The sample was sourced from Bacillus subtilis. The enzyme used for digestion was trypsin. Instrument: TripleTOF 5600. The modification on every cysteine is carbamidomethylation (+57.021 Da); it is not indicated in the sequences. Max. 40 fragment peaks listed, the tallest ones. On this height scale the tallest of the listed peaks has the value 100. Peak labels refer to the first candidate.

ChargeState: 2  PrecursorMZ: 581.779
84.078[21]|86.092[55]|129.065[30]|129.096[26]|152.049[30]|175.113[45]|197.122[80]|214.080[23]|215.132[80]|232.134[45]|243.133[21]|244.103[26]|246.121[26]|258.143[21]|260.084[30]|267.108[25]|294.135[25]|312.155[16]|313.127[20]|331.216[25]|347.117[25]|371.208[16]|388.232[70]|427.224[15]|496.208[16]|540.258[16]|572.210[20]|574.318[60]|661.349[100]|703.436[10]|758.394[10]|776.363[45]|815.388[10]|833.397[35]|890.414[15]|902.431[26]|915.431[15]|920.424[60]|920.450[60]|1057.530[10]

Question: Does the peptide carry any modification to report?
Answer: No, nothing to report.

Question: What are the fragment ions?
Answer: y3 = 331.216, y4 = 388.232, y5 = 574.318, y6 = 661.349, y7 = 776.363, y8 = 833.397, y9 = 920.424, b2 = 243.133, y4-NH3 = 371.208, y8-H2O = 815.388, y9-H2O = 902.431, b3-H2O = 312.155

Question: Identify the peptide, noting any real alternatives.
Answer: EISGDSWGVGR (confidence 99%)

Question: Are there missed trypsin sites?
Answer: It has none.

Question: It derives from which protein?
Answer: Quinol oxidase subunit 1 (qoxB, P34956), residues 523 to 533.

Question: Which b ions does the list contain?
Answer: b2.